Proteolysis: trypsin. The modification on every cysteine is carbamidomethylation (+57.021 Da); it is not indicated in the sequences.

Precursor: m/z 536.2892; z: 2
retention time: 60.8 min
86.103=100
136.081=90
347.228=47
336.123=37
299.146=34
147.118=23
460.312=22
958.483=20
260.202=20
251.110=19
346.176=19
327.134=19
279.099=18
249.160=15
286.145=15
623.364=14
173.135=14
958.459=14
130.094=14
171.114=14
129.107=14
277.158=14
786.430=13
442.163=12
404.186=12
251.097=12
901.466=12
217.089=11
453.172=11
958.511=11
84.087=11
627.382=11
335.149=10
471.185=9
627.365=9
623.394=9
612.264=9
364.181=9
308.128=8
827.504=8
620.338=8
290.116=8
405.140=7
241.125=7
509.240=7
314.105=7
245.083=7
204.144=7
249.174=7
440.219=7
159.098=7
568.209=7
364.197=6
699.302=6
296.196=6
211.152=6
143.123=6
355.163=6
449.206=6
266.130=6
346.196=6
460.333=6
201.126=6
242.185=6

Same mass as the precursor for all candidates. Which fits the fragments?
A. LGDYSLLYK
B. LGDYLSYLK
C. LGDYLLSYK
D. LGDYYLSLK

D - LGDYYLSLK.

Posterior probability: 99%
Fragment annotation:
y3: 347.228
GDY internal: 336.123
y1: 147.118
y4: 460.312
y8: 958.483
y2: 260.202
YLS-18 internal: 346.176
b3: 286.145
y5: 623.364
b2: 171.114
y6: 786.430
DYY internal: 442.163
y7: 901.466
b5: 612.264
YLS internal: 364.181
YYL internal: 440.219
a2: 143.123
b4: 449.206
y2-18: 242.185